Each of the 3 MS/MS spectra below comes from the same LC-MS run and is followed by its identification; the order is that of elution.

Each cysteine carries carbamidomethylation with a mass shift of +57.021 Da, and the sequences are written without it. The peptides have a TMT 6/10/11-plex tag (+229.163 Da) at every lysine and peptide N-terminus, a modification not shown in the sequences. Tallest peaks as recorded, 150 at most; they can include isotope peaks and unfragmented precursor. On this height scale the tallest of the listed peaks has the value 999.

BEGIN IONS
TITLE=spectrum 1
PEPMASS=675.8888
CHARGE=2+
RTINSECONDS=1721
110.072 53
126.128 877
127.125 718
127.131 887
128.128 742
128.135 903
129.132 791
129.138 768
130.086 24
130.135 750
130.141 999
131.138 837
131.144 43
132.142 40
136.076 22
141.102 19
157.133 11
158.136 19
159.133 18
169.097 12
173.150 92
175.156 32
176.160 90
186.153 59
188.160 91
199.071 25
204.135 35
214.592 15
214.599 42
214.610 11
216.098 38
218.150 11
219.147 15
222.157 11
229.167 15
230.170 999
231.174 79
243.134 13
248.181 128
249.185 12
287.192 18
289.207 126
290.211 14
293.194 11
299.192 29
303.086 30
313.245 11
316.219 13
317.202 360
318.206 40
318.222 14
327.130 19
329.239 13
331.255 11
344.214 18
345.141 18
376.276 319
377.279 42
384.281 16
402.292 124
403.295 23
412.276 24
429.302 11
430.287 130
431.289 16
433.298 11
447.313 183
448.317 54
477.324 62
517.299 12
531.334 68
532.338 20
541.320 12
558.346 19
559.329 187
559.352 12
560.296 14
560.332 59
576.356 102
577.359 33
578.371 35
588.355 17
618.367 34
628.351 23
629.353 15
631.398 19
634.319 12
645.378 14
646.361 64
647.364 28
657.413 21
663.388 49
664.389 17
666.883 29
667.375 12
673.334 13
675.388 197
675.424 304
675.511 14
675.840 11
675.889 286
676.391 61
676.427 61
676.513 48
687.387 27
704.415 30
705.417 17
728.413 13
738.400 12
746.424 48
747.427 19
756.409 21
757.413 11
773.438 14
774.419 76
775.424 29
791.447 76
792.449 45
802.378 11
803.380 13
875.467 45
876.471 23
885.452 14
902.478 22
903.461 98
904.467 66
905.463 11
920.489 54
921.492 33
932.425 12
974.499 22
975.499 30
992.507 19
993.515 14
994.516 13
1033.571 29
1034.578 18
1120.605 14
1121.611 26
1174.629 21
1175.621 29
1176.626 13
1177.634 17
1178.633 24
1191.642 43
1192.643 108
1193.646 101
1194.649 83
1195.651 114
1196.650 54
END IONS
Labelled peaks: 376.276 (y1 +K), 447.313 (y2 +A), 576.356 (y3 +E), 704.415 (y4 +Q), 791.447 (y5 +S), 920.489 (y6 +E), 1033.571 (y7 +I), 317.202 (b1 +S), 430.287 (b2 +I), 559.329 (b3 +E), 646.361 (b4 +S), 774.419 (b5 +Q), 903.461 (b6 +E), 974.499 (b7 +A), 429.302 (y2-H2O), 558.346 (y3-H2O), 687.387 (y4-NH3), 773.438 (y5-H2O), 902.478 (y6-H2O), 412.276 (b2-H2O), 541.320 (b3-H2O), 628.351 (b4-H2O), 756.409 (b5-H2O), 885.452 (b6-H2O), 289.207 (a1), 402.292 (a2), 531.334 (a3), 618.367 (a4), 746.424 (a5), 875.467 (a6), 675.388 (prec++), 216.098 (internal SQ), 243.134 (internal IE), 327.130 (internal ESQ-H2O), 345.141 (internal ESQ), 230.170 (whole tag), 126.128 (tag reporter), 127.125 (tag reporter), 127.131 (tag reporter), 128.128 (tag reporter), 128.135 (tag reporter), 129.132 (tag reporter), 129.138 (tag reporter), 130.135 (tag reporter), 130.141 (tag reporter), 131.138 (tag reporter), 131.144 (tag reporter), 132.142 (tag reporter isotope), 231.174 (whole tag isotope), 290.211 (a1 isotope), 318.206 (b1 isotope), 377.279 (y1 isotope), 403.295 (a2 isotope), 431.289 (b2 isotope), 448.317 (y2 isotope), 532.338 (a3 isotope), 559.352 (y3-H2O isotope), 560.332 (b3 isotope), 577.359 (y3 isotope), 629.353 (b4-H2O isotope), 647.364 (b4 isotope), 705.417 (y4 isotope), 747.427 (a5 isotope), 757.413 (b5-H2O isotope), 775.424 (b5 isotope), 792.449 (y5 isotope), 876.471 (a6 isotope), 904.467 (b6 isotope), 905.463 (b6 2nd isotope), 921.492 (y6 isotope), 975.499 (b7 isotope), 1034.578 (y7 isotope)
Proposed sequence: SIESQEAK with an M+1 precursor (confidence 99%)

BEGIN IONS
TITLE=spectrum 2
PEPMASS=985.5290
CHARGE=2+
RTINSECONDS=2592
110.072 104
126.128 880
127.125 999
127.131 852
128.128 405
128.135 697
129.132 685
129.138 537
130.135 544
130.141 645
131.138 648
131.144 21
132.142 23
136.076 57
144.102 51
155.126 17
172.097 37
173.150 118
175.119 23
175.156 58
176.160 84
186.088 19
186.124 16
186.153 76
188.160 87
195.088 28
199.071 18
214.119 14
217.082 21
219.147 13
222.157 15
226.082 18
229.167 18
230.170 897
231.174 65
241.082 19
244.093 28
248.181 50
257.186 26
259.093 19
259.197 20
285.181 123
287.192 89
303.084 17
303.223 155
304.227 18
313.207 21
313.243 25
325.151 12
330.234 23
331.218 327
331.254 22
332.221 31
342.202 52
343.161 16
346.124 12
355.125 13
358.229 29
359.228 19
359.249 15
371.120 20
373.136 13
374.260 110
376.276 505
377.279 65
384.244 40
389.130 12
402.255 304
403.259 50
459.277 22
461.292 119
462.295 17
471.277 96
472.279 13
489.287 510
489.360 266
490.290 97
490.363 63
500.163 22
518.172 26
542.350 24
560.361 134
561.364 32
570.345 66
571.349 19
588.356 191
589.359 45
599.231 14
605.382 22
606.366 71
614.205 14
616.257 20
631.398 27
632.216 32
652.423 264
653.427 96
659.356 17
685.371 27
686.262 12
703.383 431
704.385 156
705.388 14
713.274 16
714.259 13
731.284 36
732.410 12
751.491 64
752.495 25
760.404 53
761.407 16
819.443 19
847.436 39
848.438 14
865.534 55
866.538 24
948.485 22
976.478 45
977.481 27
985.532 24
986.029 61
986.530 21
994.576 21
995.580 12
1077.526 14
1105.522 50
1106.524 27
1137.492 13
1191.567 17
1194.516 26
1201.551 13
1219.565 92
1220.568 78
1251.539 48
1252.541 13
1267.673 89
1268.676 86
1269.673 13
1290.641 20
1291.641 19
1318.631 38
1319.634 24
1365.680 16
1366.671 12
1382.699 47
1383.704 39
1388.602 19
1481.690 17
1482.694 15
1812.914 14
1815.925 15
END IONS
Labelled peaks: 376.276 (y1 +K), 489.360 (y2 +L), 652.423 (y3 +Y), 751.491 (y4 +V), 865.534 (y5 +N), 994.576 (y6 +E), 1267.673 (y9 +GSE), 1382.699 (y10 +N[Deamidated]), 331.218 (b1 +T), 402.255 (b2 +A), 489.287 (b3 +S), 588.356 (b4 +V), 703.383 (b5 +N[Deamidated]), 760.404 (b6 +G), 847.436 (b7 +S), 976.478 (b8 +E), 1105.522 (b9 +E), 1219.565 (b10 +N), 1318.631 (b11 +V), 1481.690 (b12 +Y), 359.249 (y1-NH3), 1365.680 (y10-NH3), 384.244 (b2-H2O), 471.277 (b3-H2O), 570.345 (b4-H2O), 685.371 (b5-H2O), 1201.551 (b10-H2O), 303.223 (a1), 374.260 (a2), 461.292 (a3), 560.361 (a4), 732.410 (a6), 819.443 (a7), 948.485 (a8), 1077.526 (a9), 1191.567 (a10), 1290.641 (a11), 985.532 (prec++), 186.124 (internal NV-CO), 199.071 (internal SE-H2O), 214.119 (internal NV), 217.082 (internal SE), 226.082 (internal EN-H2O), 241.082 (internal EE-H2O), 244.093 (internal EN), 259.093 (internal EE), 325.151 (internal ENV-H2O), 343.161 (internal ENV), 346.124 (internal SEE), 355.125 (internal EEN-H2O), 373.136 (internal EEN), 389.130 (internal N[Deamidated]GSE), 136.076 (Y immonium), 230.170 (whole tag), 126.128 (tag reporter), 127.125 (tag reporter), 127.131 (tag reporter), 128.128 (tag reporter), 128.135 (tag reporter), 129.132 (tag reporter), 129.138 (tag reporter), 130.135 (tag reporter), 130.141 (tag reporter), 131.138 (tag reporter), 131.144 (tag reporter), 132.142 (tag reporter isotope), 231.174 (whole tag isotope), 304.227 (a1 isotope), 332.221 (b1 isotope), 377.279 (y1 isotope), 403.259 (b2 isotope), 462.295 (a3 isotope), 472.279 (b3-H2O isotope), 490.290 (b3 isotope), 490.363 (y2 isotope), 561.364 (a4 isotope), 571.349 (b4-H2O isotope), 589.359 (b4 isotope), 653.427 (y3 isotope), 704.385 (b5 isotope), 705.388 (b5 2nd isotope), 752.495 (y4 isotope), 761.407 (b6 isotope), 848.438 (b7 isotope), 866.538 (y5 isotope), 977.481 (b8 isotope), 995.580 (y6 isotope), 1106.524 (b9 isotope), 1220.568 (b10 isotope), 1268.676 (y9 isotope), 1269.673 (y9 2nd isotope), 1291.641 (a11 isotope), 1319.634 (b11 isotope), 1383.704 (y10 isotope), 1482.694 (b12 isotope)
Proposed sequence: TASVN[Deamidated]GSEENVYLK (confidence 99%)

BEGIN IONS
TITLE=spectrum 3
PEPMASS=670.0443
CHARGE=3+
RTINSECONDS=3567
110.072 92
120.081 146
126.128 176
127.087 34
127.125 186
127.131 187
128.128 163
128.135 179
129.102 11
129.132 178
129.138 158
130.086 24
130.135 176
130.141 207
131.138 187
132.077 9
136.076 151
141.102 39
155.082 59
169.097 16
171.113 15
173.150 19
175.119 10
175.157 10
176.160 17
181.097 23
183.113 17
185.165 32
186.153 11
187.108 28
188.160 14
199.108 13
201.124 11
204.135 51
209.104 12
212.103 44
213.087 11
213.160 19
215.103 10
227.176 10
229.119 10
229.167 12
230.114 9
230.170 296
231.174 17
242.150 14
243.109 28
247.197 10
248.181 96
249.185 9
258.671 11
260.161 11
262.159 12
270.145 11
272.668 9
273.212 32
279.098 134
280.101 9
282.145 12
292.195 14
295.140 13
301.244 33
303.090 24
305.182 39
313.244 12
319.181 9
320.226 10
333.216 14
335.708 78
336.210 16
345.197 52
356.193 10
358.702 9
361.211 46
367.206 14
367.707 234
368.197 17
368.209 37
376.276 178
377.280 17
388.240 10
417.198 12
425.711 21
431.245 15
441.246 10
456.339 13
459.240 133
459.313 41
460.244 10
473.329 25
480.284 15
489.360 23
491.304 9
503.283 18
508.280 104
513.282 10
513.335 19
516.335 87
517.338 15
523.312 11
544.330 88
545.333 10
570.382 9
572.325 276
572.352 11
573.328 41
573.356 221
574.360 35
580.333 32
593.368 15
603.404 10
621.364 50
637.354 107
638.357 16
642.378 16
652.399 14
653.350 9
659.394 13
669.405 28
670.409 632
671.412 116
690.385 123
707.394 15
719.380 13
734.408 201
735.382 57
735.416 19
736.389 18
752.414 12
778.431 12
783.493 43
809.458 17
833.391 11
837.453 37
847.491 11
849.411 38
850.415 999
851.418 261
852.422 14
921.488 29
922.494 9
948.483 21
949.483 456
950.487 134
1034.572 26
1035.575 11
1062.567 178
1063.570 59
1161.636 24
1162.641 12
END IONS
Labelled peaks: 376.276 (y1 +K), 523.312 (y2 +M[Oxidation]), 262.159 (y2++), 580.333 (y3 +G), 637.354 (y4 +G), 319.181 (y4++), 734.408 (y5 +P), 367.707 (y5++), 847.491 (y6 +I), 345.197 (b1 +N[Deamidated]), 459.240 (b2 +N), 572.325 (b3 +I), 735.382 (b4 +Y), 850.415 (b5 +D), 949.483 (b6 +V), 1062.567 (b7 +L), 1161.636 (b8 +V), 459.313 (y2-CH4SO), 516.335 (y3-CH4SO), 573.356 (y4-CH4SO), 670.409 (y5-CH4SO), 335.708 (y5-CH4SO++), 783.493 (y6-CH4SO), 833.391 (b5-NH3), 431.245 (a2), 544.330 (a3), 707.394 (a4), 921.488 (a6), 1034.572 (a7), 127.087 (internal PG-CO), 155.082 (internal PG), 185.165 (internal VL-CO), 187.108 (internal DV-CO), 212.103 (internal PGG), 213.160 (internal VL), 215.103 (internal DV), 279.098 (internal YD), 136.076 (Y immonium), 230.170 (whole tag), 126.128 (tag reporter), 127.125 (tag reporter), 127.131 (tag reporter), 128.128 (tag reporter), 128.135 (tag reporter), 129.132 (tag reporter), 129.138 (tag reporter), 130.135 (tag reporter), 130.141 (tag reporter), 131.138 (tag reporter), 231.174 (whole tag isotope), 280.101 (internal YD isotope), 336.210 (y5-CH4SO++ isotope), 368.209 (y5++ isotope), 377.280 (y1 isotope), 460.244 (b2 isotope), 517.338 (y3-CH4SO isotope), 545.333 (a3 isotope), 573.328 (b3 isotope), 574.360 (y4-CH4SO isotope), 638.357 (y4 isotope), 671.412 (y5-CH4SO isotope), 735.416 (y5 isotope), 736.389 (b4 isotope), 851.418 (b5 isotope), 852.422 (b5 2nd isotope), 922.494 (a6 isotope), 950.487 (b6 isotope), 1035.575 (a7 isotope), 1063.570 (b7 isotope), 1162.641 (b8 isotope)
Proposed sequence: N[Deamidated]NIYDVLVIPGGM[Oxidation]K (confidence 95%)

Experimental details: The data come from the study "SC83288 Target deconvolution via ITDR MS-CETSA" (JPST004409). The sample was prepared from Plasmodium falciparum. Live parasite cells treated with SC83288 dose series or DMSO, heat challenged, soluble proteins digested, TMT labelled (DMSO TMT131, highest dose TMT126), pooled, high-pH reversed-phase fractionated into 20 fractions, analysed on Q Exactive. Conditions of this sample: run type: fraction series; material: live cells; treatment: SC83288 dose series and vehicle (DMSO); thermal challenge temperature: 37 °C; TMT channels: 10-point SC83288 concentration range and DMSO; fraction: 8. enzyme=trypsin. The mass spectrometer used was Q Exactive, with HCD as the fragmentation method.